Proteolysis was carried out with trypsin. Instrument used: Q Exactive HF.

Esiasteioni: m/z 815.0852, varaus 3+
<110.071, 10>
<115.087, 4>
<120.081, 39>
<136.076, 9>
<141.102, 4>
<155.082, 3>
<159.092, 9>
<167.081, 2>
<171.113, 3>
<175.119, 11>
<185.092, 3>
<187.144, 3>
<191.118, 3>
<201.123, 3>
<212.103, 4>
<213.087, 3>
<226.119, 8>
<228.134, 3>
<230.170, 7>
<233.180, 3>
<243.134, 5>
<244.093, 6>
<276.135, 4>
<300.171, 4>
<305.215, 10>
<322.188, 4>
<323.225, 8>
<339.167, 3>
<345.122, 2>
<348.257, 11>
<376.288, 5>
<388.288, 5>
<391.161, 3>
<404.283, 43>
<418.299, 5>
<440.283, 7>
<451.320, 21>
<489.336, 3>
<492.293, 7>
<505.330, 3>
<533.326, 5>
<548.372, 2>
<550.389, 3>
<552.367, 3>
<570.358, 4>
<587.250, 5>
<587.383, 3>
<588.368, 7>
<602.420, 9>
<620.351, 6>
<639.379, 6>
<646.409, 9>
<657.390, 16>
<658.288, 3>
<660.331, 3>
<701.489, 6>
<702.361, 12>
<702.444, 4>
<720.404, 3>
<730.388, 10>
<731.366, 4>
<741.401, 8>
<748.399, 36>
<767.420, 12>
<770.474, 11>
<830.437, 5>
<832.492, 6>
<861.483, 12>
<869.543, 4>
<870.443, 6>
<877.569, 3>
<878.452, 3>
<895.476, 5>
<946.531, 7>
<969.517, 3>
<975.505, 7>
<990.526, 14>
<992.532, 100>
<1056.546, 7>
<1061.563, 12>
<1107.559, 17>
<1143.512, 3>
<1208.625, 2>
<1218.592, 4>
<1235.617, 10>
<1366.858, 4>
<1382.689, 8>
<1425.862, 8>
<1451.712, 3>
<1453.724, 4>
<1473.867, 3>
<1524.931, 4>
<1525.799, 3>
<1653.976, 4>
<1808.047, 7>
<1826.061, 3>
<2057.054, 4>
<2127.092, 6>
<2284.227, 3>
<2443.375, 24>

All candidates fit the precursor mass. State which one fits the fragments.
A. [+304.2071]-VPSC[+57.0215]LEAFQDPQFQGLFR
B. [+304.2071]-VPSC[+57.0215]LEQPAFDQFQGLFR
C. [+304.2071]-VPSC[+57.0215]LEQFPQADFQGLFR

Choice A, [+304.2071]-VPSC[+57.0215]LEAFQDPQFQGLFR. The b and y ions that match come to 19 for A, 12 for B and 11 for C.

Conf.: confident, 99%
Fragment ions: 992.53 -> y8+ | 404.28 -> b1+ | 120.08 -> immonium F | 748.40 -> b4+ | 1107.56 -> y9+ | 990.53 -> b6+ | 1061.56 -> b7+ | 861.48 -> b5+ | 767.42 -> y6+ | 175.12 -> y1+ | 730.39 -> b4-H2O+ | 305.22 -> whole tag | 1235.62 -> y10+ | 1382.69 -> y11+ | 226.12 -> int. PQ | 588.37 -> b3+ | 492.29 -> y4+ | 975.51 -> y8-NH3+ | 620.35 -> y5+ | 244.09 -> int. QD | 243.13 -> int. LE | 376.29 -> a1+ | 587.25 -> int. PSC[+57.0215]LE | 895.48 -> y7+ | 1453.72 -> y12+ | 1218.59 -> y10-NH3+ | 570.36 -> b3-H2O+ | 322.19 -> y2+ | 276.14 -> int. FQ | 878.45 -> y7-NH3+ | 213.09 -> int. DP | 1451.71 -> b10+ | 658.29 -> int. PSC[+57.0215]LEA | 720.40 -> a4+ | 185.09 -> int. PS | 391.16 -> int. FQD | 171.11 -> int. GL | 1208.63 -> b8+ | 167.08 -> int. PS-H2O | 345.12 -> int. PSC[+57.0215]